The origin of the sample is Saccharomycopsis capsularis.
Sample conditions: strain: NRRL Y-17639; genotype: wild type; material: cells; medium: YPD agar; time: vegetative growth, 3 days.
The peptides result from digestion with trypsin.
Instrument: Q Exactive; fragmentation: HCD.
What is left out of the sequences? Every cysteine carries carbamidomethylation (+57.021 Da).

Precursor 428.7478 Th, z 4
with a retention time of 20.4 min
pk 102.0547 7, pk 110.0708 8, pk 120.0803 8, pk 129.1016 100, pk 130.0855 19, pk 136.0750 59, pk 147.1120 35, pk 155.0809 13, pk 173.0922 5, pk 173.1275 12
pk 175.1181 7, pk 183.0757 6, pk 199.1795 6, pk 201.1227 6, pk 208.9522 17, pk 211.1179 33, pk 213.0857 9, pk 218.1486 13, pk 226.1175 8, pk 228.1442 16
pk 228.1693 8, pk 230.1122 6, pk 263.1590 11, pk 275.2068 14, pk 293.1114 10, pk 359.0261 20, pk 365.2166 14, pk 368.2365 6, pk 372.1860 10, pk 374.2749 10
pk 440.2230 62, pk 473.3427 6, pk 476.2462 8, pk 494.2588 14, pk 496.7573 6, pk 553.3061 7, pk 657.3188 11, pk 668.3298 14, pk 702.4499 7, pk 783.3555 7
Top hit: ARPDIDDKVTQVVKK
Assignment confidence: 99%
Mods: none
Calculated monoisotopic mass: 1710.9628 Da
Mass error: -0.4 ppm
Cleavages seen: 10 of 14
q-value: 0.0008
Measured neutral mass: 1710.962 Da
Peak labels:
mz,ion
129.1016,y1-H2O
130.0855,y1-NH3
147.1120,y1
211.1179,b2-NH3
228.1442,b2
275.2068,y2
374.2749,y3
440.2230,b4
473.3427,y4
496.7573,b9-H2O++
553.3061,b5
668.3298,b6
702.4499,y6
783.3555,b7